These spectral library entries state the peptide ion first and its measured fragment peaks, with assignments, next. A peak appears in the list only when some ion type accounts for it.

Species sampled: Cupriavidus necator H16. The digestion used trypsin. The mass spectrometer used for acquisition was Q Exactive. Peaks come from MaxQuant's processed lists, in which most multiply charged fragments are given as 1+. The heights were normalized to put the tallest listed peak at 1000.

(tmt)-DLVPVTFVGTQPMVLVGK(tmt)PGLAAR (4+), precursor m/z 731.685
101.072;83 "immonium Q"
120.082;727 "immonium F"
141.067;53 "GT-H2O internal"
143.119;28 "GL-CO internal"
155.082;23 "PG internal"
158.093;50 "y1-NH3"
159.078;28 "GT internal"
169.135;47 "VP-CO internal"
171.114;33 "GL internal"
175.120;124 "y1"
197.129;35 "VP internal"
201.107;96 "PM-CO internal"
212.104;69 "TQ-H2O internal"
219.151;52 "FV-CO internal"
221.130;60 "TF-CO internal"
229.102;168 "PM internal"
230.115;32 "TQ internal"
230.172;259 "tag ion"
247.145;28 "FV internal"
249.125;44 "TF internal"
280.167;213 "PVT-H2O internal"
298.177;53 "PVT internal"
328.171;118 "PMV internal"
345.199;83 "b1"
415.289;23 "GK(tmt) internal"
430.287;49 "a2"
441.254;47 "PMVL internal"
458.283;253 "b2"
529.356;58 "a3"
557.352;841 "b3"
584.353;182 "y6"
654.406;116 "b4"
753.473;228 "b5"
836.510;391 "b6-H2O"
854.521;276 "b6"
983.578;150 "b7-H2O"
998.633;245 "y8"
1001.590;87 "b7"
1097.703;223 "y9"
1210.786;256 "y10"
1309.856;164 "y11"
1440.895;103 "y12"
1465.824;44 "b12-H2O"
1537.948;1000 "y13"
1648.981;123 "y14-NH3"
1806.057;69 "y16-H2O"
1824.077;183 "y16"
1923.149;41 "y17"
Certainty: very strong, 99%

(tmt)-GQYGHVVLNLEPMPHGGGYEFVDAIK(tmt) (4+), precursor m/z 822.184
101.072;25 "immonium Q"
102.056;22 "immonium E"
110.072;328 "immonium H"
120.082;112 "immonium F"
136.077;92 "immonium Y"
200.140;35 "LN-CO internal"
207.125;42 "PH-CO internal"
228.135;61 "LN internal"
230.172;201 "tag ion"
235.120;74 "PH internal"
300.156;26 "DAI internal"
327.205;23 "VLN internal"
341.221;21 "LNL internal"
376.277;285 "y1"
415.254;42 "b2"
489.362;100 "y2"
550.324;21 "a3"
560.400;168 "y3"
578.316;38 "b3"
635.338;292 "b4"
675.426;138 "y4"
744.403;531 "a5"
772.398;1000 "b5"
774.492;55 "y5"
800.929;18 "y13-H2O 2+"
843.471;115 "a6"
871.467;407 "b6"
921.563;56 "y6"
970.535;306 "b7"
1050.605;31 "y7"
1083.621;78 "b8"
1197.662;193 "b9"
1310.748;72 "b10"
1327.704;27 "y10"
1384.735;92 "y11"
1439.792;70 "b11"
1521.800;44 "y12"
1618.846;160 "y13"
1846.940;71 "y15"
1957.977;45 "y16-H2O"
2316.197;21 "y19"
Certainty: very strong, 99%

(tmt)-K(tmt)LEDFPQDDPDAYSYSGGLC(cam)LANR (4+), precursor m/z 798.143
101.072;37 "immonium Q"
120.082;107 "immonium F"
133.044;32 "immonium C(cam)"
136.077;801 "immonium Y"
158.093;46 "y1-NH3"
175.120;194 "y1"
185.093;40 "DP-CO internal"
202.083;24 "SGG internal"
213.088;287 "DP internal"
223.109;93 "YS-CO internal"
226.120;61 "PQ internal"
230.172;297 "tag ion"
233.093;32 "YS-H2O internal"
246.128;22 "LC(cam)-CO internal"
251.104;60 "YS internal"
272.137;31 "y2-NH3"
274.122;25 "LC(cam) internal"
284.126;124 "PDA internal"
289.164;55 "y2"
328.116;29 "DDP internal"
341.147;38 "PQD internal"
360.201;76 "y3"
456.175;85 "PQDD internal"
587.429;25 "b1"
633.316;145 "y5"
668.255;26 "PQDDPD internal"
700.514;31 "b2"
746.402;42 "y6"
803.420;95 "y7"
829.560;42 "b3"
860.442;274 "y8"
930.451;32 "y9-NH3"
944.584;633 "b4"
947.475;348 "y9"
1063.659;41 "a5"
1091.654;578 "b5"
1110.536;142 "y10"
1188.709;53 "b6"
1197.570;172 "y11"
1288.771;37 "a7"
1316.767;203 "b7"
1360.630;30 "y12"
1431.793;369 "b8"
1529.801;182 "b9-NH3"
1546.819;1000 "b9"
1740.882;64 "b11-H2O"
1758.900;390 "b11"
1801.931;24 "a12"
1829.935;186 "b12"
1992.997;28 "b13"
2062.017;67 "b14-H2O"
Certainty: very strong, 99%

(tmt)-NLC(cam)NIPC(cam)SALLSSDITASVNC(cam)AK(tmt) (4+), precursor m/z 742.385
133.044;90 "immonium C(cam)"
145.098;20 "TA-CO internal"
159.077;33 "SA internal"
159.114;45 "SV-CO internal"
173.093;30 "TA internal"
183.114;21 "LS-H2O internal"
185.129;20 "AL internal"
187.109;24 "SV internal"
197.129;25 "IT-H2O internal"
199.182;23 "LL-CO internal"
201.124;69 "LS internal"
214.120;19 "VN internal"
215.140;22 "IT internal"
227.176;22 "LL internal"
230.097;111 "PC(cam)-CO internal"
230.171;176 "tag ion"
258.092;224 "PC(cam) internal"
272.089;54 "SSD-H2O internal"
272.162;43 "SAL internal"
275.082;68 "C(cam)N internal"
290.099;84 "SSD internal"
301.098;27 "C(cam)SA-H2O internal"
319.109;36 "C(cam)SA internal"
327.114;156 "PC(cam)S-H2O internal"
344.215;153 "b1"
345.124;129 "PC(cam)S internal"
376.277;348 "y1"
388.167;33 "LC(cam)N internal"
403.184;58 "LSSD internal"
416.161;158 "PC(cam)SA internal"
429.304;46 "a2"
432.193;19 "C(cam)SAL internal"
447.314;349 "y2"
457.299;206 "b2"
501.250;73 "LC(cam)NI internal"
529.245;129 "PC(cam)SAL internal"
589.335;74 "a3"
607.345;286 "y3"
617.329;294 "b3"
642.329;89 "PC(cam)SALL internal"
703.377;80 "y4-H2O"
704.363;91 "y4-NH3"
721.388;535 "y4"
731.372;967 "b4"
816.461;276 "a5"
820.456;108 "y5"
844.456;1000 "b5"
890.463;32 "y6-NH3"
907.488;205 "y6"
941.512;22 "b6"
961.501;21 "y7-NH3"
978.525;124 "y7"
1062.548;21 "y8-NH3"
1079.573;136 "y8"
1101.542;26 "b7"
1192.657;21 "y9"
1241.597;51 "b9-H2O"
1259.608;66 "b9"
1307.687;18 "y10"
1372.695;26 "b10"
1394.715;25 "y11"
1481.746;43 "y12"
Certainty: very strong, 99%

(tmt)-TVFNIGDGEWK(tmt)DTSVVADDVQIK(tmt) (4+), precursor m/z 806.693
101.072;70 "immonium Q"
102.056;31 "immonium E"
120.082;91 "immonium F"
143.119;38 "IG-CO internal"
159.093;182 "immonium W"
171.114;52 "IG internal"
187.072;82 "GE internal"
187.109;83 "SV internal"
199.145;24 "VV internal"
215.104;24 "DV internal"
228.136;52 "NI internal"
230.171;333 "tag ion"
231.062;23 "DD internal"
262.120;27 "FN internal"
286.142;43 "IGD internal"
302.100;128 "DGE internal"
303.225;26 "a1"
330.129;27 "DDV internal"
331.219;105 "b1"
376.277;1000 "y1"
401.169;83 "VADD internal"
402.293;21 "a2"
430.288;175 "b2"
473.294;37 "K(tmt)D internal"
489.362;633 "y2"
577.359;169 "b3"
599.411;191 "y3-H2O"
600.394;172 "y3-NH3"
617.420;530 "y3"
643.365;22 "y10-NH3 2+"
659.374;27 "WK(tmt)D internal"
663.403;32 "a4"
673.390;29 "b4-H2O"
691.400;527 "b4"
716.488;102 "y4"
776.489;42 "a5"
804.484;203 "b5"
831.518;60 "y5"
861.507;85 "b6"
902.467;36 "b12-NH3 2+"
929.520;24 "y6-NH3"
946.542;93 "y6"
976.532;191 "b7"
1016.535;25 "b8-NH3"
1017.579;103 "y7"
1116.651;38 "y8"
1144.585;27 "b9-H2O"
1162.598;141 "b9"
1677.941;25 "a11"
1705.936;176 "b11"
1820.963;233 "b12"
1903.986;35 "b13-H2O"
1922.009;137 "b13"
1981.047;91 "a14"
1991.029;287 "b14-H2O"
2009.041;390 "b14"
2080.115;151 "a15"
2090.101;139 "b15-H2O"
2108.110;313 "b15"
2207.180;156 "b16"
2278.214;42 "b17"
2393.239;62 "b18"
2490.247;46 "b19-H2O"
2508.270;353 "b19"
Certainty: very strong, 99%

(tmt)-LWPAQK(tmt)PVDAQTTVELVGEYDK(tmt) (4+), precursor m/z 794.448
101.072;50 "immonium Q"
102.056;59 "immonium E"
136.076;123 "immonium Y"
157.098;32 "VG internal"
159.077;27 "DA-CO internal"
159.092;25 "immonium W"
169.098;17 "PA internal"
169.135;25 "PV-CO internal"
173.129;46 "TV-CO internal"
185.166;36 "LV-CO internal"
187.072;39 "DA internal"
197.129;35 "PV internal"
201.124;54 "TV internal"
213.161;19 "LV internal"
215.140;33 "EL-CO internal"
229.120;58 "VE internal"
230.171;359 "tag ion"
243.135;32 "EL internal"
286.141;24 "VDA internal"
312.156;66 "PVD internal"
315.261;52 "a1"
343.256;153 "b1"
376.277;458 "y1"
383.194;44 "PVDA internal"
491.304;249 "y2"
501.342;19 "a2"
511.253;57 "PVDAQ internal"
529.336;168 "b2"
598.394;46 "a3"
626.390;34 "b3"
654.368;288 "y3"
654.415;21 "PAQK(tmt) internal"
697.426;73 "b4"
765.401;20 "y4-H2O"
783.408;120 "y4"
822.421;33 "y5-H2O"
825.484;29 "b5"
840.431;598 "y5"
1052.586;26 "y7"
1154.749;58 "a6"
1181.630;25 "y8"
1182.743;1000 "b6"
1350.870;31 "a8"
1378.865;152 "b8"
1493.891;446 "b9"
1564.929;272 "b10"
1664.999;42 "a11"
1692.986;400 "b11"
1766.038;17 "a12"
1776.025;170 "b12-H2O"
1794.036;223 "b12"
1867.093;37 "a13"
1877.074;503 "b13-H2O"
1895.083;221 "b13"
1966.155;26 "a14"
1976.141;66 "b14-H2O"
1994.150;115 "b14"
2095.196;36 "a15"
2105.173;36 "b15-H2O"
2123.193;555 "b15"
2236.283;57 "b16"
Certainty: very strong, 99%